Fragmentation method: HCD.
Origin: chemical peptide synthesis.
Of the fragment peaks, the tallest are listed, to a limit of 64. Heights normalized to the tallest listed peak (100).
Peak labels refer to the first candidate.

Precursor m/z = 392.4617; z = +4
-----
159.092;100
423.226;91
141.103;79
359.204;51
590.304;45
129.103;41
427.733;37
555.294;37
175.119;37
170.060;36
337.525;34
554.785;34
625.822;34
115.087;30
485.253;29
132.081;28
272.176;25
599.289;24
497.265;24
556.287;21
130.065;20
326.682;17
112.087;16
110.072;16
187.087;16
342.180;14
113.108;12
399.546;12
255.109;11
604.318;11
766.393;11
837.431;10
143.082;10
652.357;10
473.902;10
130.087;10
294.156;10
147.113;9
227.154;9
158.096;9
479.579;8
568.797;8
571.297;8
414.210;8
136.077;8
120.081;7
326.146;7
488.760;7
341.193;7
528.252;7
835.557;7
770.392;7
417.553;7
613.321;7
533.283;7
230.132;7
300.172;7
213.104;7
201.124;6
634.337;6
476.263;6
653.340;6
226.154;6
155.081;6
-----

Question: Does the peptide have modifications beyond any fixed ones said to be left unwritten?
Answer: Negative.

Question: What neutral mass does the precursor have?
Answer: Neutral mass = 4 × (m/z − 1.00728) = 1565.818 Da.

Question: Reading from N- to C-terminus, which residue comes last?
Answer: R = arginine.

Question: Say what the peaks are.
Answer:
* 159.092 = W immonium
* 423.226 = y_13 3+
* 359.204 = y_3
* 590.304 = y_12-NH3 2+
* 427.733 = y_9 2+
* 175.119 = y_1
* 337.525 = y_10 3+
* 554.785 = y_11-NH3 2+
* 625.822 = y_13-NH3 2+
* 115.087 = int(AA-CO)
* 485.253 = y_14 3+
* 272.176 = a_2
* 326.682 = y_6-NH3 2+
* 112.087 = R-NH3 immonium
* 342.180 = y_3-NH3
* 399.546 = y_12 3+
* 766.393 = b_7-H2O
* 837.431 = y_9-NH3
* 143.082 = int(AA)
* 652.357 = y_6-NH3
* 414.210 = int(AADR)
* 341.193 = y_3-H2O
* 300.172 = b_2
* 634.337 = y_13 2+
* 653.340 = b_13 2+
* 155.081 = int(GP)

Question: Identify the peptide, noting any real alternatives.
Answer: LWAADRAGGPGRPSR (0.99)